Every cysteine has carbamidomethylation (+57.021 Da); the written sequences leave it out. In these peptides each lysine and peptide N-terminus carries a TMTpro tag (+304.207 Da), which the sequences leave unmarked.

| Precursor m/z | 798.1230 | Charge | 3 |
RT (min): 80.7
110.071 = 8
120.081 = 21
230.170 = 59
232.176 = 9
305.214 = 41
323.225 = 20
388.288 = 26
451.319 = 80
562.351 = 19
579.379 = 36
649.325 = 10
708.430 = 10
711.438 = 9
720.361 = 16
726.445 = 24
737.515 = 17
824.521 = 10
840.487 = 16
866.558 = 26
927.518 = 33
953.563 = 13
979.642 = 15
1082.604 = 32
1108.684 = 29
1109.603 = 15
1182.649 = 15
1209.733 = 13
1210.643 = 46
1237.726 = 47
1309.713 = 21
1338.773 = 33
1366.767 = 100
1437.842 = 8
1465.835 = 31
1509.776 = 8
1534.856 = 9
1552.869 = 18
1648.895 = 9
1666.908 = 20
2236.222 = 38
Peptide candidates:
* KELEEEVSNFQK (confidence 0.99)
PTMs: only the fixed ones
Elemental formula: C88[13C]21H177N19[15N]6O33
Theoretical neutral mass: 2391.3467 Da
Precursor mass error: +0.2 ppm
Matched intensity: 66%
Backbone bonds with an ion: 11 of 11
Species: Mus musculus
Measured neutral mass: 2391.347 Da
Peak assignments:
110.071 = 8 "unassigned"
120.081 = 21 "imm. F"
230.170 = 59 "unassigned"
232.176 = 9 "unassigned"
305.214 = 41 "cleaved tag"
323.225 = 20 "unassigned"
388.288 = 26 "unassigned"
451.319 = 80 "y1"
562.351 = 19 "y2-NH3"
579.379 = 36 "y2"
649.325 = 10 "unassigned"
708.430 = 10 "y3-H2O"
711.438 = 9 "unassigned"
720.361 = 16 "unassigned"
726.445 = 24 "y3"
737.515 = 17 "b1"
824.521 = 10 "unassigned"
840.487 = 16 "y4"
866.558 = 26 "b2"
927.518 = 33 "y5"
953.563 = 13 "unassigned"
979.642 = 15 "b3"
1082.604 = 32 "unassigned"
1108.684 = 29 "b4"
1109.603 = 15 "unassigned"
1182.649 = 15 "unassigned"
1209.733 = 13 "a5"
1210.643 = 46 "unassigned"
1237.726 = 47 "b5"
1309.713 = 21 "unassigned"
1338.773 = 33 "a6"
1366.767 = 100 "b6"
1437.842 = 8 "a7"
1465.835 = 31 "b7"
1509.776 = 8 "y10-NH3"
1534.856 = 9 "b8-H2O"
1552.869 = 18 "b8"
1648.895 = 9 "b9-H2O"
1666.908 = 20 "b9"
2236.222 = 38 "unassigned"

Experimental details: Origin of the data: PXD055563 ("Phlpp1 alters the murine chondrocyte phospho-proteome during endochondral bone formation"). This sample is of Mus musculus origin. Conditions of this sample: material: chondrocytes; extract: total protein (unenriched); fraction: 01. Digestion enzyme: trypsin. MS used: Orbitrap Fusion Lumos.